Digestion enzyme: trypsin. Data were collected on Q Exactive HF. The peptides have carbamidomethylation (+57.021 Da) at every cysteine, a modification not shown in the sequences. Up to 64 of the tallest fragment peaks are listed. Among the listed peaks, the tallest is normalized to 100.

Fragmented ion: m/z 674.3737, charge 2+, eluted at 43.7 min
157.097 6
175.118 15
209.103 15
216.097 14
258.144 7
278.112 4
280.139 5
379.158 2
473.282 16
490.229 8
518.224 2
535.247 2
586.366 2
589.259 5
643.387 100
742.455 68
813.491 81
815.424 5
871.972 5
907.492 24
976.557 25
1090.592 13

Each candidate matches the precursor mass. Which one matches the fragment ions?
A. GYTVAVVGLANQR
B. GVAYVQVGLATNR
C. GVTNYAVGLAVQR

Which one? C, GVTNYAVGLAVQR. b and y ions matched: 1 for A, 2 for B and 11 for C.

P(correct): 99%
Annotation: {"157.10": "b(2)", "175.12": "y(1)", "216.10": "int(TN)", "258.14": "b(3)", "278.11": "int(NY)", "379.16": "int(TNY)", "473.28": "y(4)", "518.22": "b(5)-NH3", "535.25": "b(5)", "586.37": "y(5)", "589.26": "b(6)-NH3", "643.39": "y(6)", "742.46": "y(7)", "813.49": "y(8)", "976.56": "y(9)", "1090.59": "y(10)"}